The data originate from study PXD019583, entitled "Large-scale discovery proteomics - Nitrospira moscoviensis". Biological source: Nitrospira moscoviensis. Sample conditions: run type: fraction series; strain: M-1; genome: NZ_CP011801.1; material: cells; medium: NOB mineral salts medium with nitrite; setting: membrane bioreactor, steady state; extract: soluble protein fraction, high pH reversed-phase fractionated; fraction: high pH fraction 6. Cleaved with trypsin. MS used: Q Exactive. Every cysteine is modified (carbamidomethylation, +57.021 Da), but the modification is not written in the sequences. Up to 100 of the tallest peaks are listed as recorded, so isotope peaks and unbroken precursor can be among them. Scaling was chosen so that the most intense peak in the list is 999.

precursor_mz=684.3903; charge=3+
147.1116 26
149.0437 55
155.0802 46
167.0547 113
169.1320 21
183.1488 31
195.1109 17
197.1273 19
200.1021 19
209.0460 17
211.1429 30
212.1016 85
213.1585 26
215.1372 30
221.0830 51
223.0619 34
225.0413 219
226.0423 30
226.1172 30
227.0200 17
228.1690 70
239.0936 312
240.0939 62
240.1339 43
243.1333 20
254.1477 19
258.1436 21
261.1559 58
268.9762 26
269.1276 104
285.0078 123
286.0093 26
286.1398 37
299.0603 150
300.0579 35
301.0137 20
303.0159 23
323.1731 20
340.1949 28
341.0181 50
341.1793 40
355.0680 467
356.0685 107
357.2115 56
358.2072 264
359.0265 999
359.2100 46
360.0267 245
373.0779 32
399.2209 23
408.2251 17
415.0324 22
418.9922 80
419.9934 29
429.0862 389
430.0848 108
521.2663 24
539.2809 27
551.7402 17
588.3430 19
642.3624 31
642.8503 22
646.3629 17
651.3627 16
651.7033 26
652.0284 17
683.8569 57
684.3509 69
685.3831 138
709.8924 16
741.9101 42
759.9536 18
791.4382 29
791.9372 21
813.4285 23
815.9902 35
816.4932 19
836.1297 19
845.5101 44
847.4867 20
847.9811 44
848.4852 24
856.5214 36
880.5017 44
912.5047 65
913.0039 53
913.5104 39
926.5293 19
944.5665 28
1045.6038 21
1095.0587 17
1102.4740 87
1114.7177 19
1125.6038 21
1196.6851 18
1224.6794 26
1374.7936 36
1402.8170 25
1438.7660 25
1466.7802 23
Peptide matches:
1. VKELVAQPIRDAIM[+15.9949]IPNK | 90%
Mods: oxidation on M14
Elemental formula: C91H159N25O26S
Calculated mass: 2050.1609 Da
Observed mass: 2050.149 Da
Residues the ladder does not order: V1-K2, A6-Q7, P8-I15
Peak annotations:
* 358.21 = y3
* 228.17 = b2
* 912.50 = y16(2+)
* 261.16 = y2
* 357.21 = b3
* 913.00 = y16(2+) 13C
* 359.21 = y3 13C
* 880.50 = y16-CH4SO(2+)
* 847.98 = y15(2+)
* 741.91 = y13(2+)
* 341.18 = y3-NH3
* 913.51 = y16(2+) 13C2
* 642.36 = y11(2+)
* 211.14 = b2-NH3
* 791.44 = y14(2+)
* 340.19 = y3-H2O
* 147.11 = y1
* 848.49 = y15(2+) 13C
* 791.94 = y14(2+) 13C
* 847.49 = b15(2+)